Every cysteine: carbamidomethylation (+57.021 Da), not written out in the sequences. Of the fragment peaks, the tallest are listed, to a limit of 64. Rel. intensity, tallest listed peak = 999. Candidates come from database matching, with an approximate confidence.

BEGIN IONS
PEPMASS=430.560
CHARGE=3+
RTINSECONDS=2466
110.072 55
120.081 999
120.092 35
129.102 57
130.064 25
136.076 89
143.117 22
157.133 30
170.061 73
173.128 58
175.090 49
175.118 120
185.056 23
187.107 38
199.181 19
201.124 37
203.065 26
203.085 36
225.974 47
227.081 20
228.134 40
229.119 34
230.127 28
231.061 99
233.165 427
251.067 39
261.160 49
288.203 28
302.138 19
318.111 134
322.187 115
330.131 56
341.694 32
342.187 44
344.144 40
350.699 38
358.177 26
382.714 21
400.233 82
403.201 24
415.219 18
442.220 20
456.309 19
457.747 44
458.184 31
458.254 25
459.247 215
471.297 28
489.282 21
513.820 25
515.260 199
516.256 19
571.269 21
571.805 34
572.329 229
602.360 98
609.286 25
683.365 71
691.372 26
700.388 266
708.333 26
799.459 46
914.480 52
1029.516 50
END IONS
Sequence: FIDDVQLHFR (99%)
PTMs: none
Theoretical neutral mass: 1288.6564 Da
Explained intensity: 73%
Order taken from the database: none
Peak labels: 110.072: immonium H, 120.081: immonium F, 175.118: y1, 201.124: internal-ID-CO, 203.065: internal-DD-CO, 228.134: internal-VQ, 229.119: internal-ID, 230.127: y3^2, 231.061: internal-DD, 233.165: a2, 261.160: b2, 322.187: y2, 330.131: internal-DDV, 342.187: y5-NH3^2, 344.144: internal-IDD, 350.699: y5^2, 358.177: b3-H2O, 400.233: y6^2, 442.220: y3-NH3, 457.747: y7^2, 459.247: y3, 515.260: y8^2, 571.805: y9^2, 572.329: y4, 683.365: y5-NH3, 700.388: y5, 799.459: y6, 914.480: y7, 1029.516: y8

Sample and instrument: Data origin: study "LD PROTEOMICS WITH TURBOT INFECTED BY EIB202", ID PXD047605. The sample was taken from Scophthalmus maximus. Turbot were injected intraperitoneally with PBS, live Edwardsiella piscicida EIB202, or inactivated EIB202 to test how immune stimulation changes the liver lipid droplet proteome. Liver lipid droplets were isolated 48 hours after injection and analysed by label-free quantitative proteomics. Enzyme: trypsin. Spectra were recorded on Q Exactive HF using HCD fragmentation.